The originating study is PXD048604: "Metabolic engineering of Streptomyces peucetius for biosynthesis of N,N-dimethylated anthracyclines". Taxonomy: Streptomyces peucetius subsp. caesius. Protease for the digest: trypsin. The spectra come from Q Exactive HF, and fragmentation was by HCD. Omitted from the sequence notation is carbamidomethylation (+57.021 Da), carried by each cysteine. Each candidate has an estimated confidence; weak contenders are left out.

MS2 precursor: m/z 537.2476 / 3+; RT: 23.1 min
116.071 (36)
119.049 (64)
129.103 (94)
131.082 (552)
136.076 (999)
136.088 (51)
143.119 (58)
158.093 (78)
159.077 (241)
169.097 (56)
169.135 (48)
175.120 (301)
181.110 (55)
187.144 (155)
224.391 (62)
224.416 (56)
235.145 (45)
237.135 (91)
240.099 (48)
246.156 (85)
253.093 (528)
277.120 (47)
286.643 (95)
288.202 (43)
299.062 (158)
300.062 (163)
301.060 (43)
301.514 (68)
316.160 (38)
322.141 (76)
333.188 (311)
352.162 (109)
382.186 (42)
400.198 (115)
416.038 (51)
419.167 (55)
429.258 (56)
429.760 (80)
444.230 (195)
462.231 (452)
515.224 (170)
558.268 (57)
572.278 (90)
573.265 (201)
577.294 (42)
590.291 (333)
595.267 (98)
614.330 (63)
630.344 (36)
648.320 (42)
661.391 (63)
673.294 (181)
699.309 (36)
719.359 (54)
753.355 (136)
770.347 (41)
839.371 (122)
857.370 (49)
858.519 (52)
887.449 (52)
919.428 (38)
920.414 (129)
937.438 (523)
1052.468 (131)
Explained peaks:
- y1 +R, 175.120
- y2 +A, 246.156
- y3 +S, 333.188
- y4 +E, 462.231
- y5 +Q, 590.291
- y6 +Y, 753.355
- y8 +PS, 937.438
- y9 +D, 1052.468
- y10++ +H, 595.267
- b2 +SA, 159.077
- b3 +Y, 322.141
- b5 +VH, 558.268
- b6 +D, 673.294
- b7 +P, 770.347
- y1-NH3, 158.093
- y3-NH3, 316.160
- y5-H2O, 572.278
- y5-NH3, 573.265
- y5-H2O++, 286.643
- y8-H2O, 919.428
- y8-NH3, 920.414
- b8-H2O, 839.371
- a2, 131.082
- int. VH, 237.135
- int. HD, 253.093
- int. VHD, 352.162
- int. YVH, 400.198
- int. YVHD, 515.224
- Y immonium, 136.076
Candidate: SAYVHDPSYQESAR
Certainty: 99%
Mods: none | Elemental formula: C69H100N20O25 | Calculated mass: 1608.7168 Da | Bonds covered: 12 of 13 | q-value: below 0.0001 | Neutral mass: 1608.721 Da | Residues whose order the peaks leave open: S1-A2